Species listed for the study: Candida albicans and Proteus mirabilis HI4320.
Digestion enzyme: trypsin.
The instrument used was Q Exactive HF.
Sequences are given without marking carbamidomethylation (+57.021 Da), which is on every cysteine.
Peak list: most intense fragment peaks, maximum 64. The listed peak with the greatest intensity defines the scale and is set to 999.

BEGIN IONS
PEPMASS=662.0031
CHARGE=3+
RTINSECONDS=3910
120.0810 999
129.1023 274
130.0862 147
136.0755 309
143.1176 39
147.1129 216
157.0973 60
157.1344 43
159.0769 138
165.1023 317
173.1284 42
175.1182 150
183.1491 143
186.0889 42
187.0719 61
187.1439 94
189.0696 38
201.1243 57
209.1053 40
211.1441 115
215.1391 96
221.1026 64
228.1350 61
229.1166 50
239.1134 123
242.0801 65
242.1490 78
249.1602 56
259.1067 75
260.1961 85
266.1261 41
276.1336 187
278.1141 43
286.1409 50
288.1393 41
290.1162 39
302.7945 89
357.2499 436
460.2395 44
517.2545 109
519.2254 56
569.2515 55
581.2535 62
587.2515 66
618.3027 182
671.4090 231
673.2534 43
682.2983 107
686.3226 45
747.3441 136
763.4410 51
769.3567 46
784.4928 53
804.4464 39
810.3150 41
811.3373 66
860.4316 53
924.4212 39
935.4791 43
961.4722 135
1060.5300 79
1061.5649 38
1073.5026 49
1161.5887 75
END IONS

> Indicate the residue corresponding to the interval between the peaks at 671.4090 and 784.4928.
A gap of 113.0838 fits leucine or isoleucine (L/I), residue mass 113.0841.

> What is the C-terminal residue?
Lysine (K).

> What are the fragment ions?
357.25: y3
136.08: immonium Y
129.10: y1-H2O
671.41: y7
147.11: y1
130.09: y1-NH3
159.08: a2
260.20: y2
187.07: b2
519.23: b9^2
784.49: y8
673.25: b6
810.32: b7

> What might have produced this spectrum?
- DAM(+15.99)THTHINYIGSGLPLK (confidence 99%)

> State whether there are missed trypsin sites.
No.

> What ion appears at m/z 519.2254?
The peak at m/z 519.2254 is assigned to b9^2, which represents the first 9 residues (DAMTHTHIN), charge 2+.

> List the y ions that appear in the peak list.
y1, y2, y3, y7 and y8.